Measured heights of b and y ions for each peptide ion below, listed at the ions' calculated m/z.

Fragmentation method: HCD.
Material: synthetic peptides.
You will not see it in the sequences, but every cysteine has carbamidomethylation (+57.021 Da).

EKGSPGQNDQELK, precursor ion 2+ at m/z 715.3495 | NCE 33
147.113	15	y1
258.145	8	b2
260.197	21	y2
315.166	9	b3
389.239	3	y3
402.198	20	b4
457.204	1	b9++
514.754	21	y9++
517.298	14	y4
521.233	2	b10++
556.273	1	b6
558.270	4	y10++
585.755	3	b11++
586.781	1	y11++
632.325	5	y5
642.297	2	b12++
650.828	15	y12++
684.331	2	b7
746.368	10	y6
798.374	1	b8
874.427	4	y7
913.401	7	b9
931.448	14	y8
1028.501	100	y9
1041.460	3	b10
1115.533	11	y10
1170.502	7	b11
1172.554	44	y11
1283.586	4	b12

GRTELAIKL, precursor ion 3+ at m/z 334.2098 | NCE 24
132.102	4	y1
187.144	3	y3++
214.130	7	b2
222.614	2	b4++
222.663	8	y4++
260.197	50	y2
279.156	2	b5++
279.205	2	y5++
315.178	11	b3
373.281	27	y3
444.220	100	b4
444.318	45	y4
557.304	28	b5
557.402	8	y5
628.341	3	b6

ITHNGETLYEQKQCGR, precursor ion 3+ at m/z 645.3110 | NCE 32
175.119	10	y1
215.139	18	b2
232.140	12	y2
324.666	15	y5++
352.198	22	b3
388.695	10	y6++
392.171	31	y3
453.217	7	y7++
466.241	11	b4
515.254	8	b9++
520.230	71	y4
534.748	21	y8++
591.290	13	y9++
641.814	14	y10++
648.325	48	y5
652.305	29	b6
734.846	53	y12++
753.353	21	b7
776.383	49	y6
791.868	100	y13++
851.896	8	b14++
860.397	55	y14++
866.437	22	b8
905.426	52	y7
910.921	13	y15++
1029.500	12	b9
1068.489	34	y8
1158.543	14	b10
1181.573	10	y9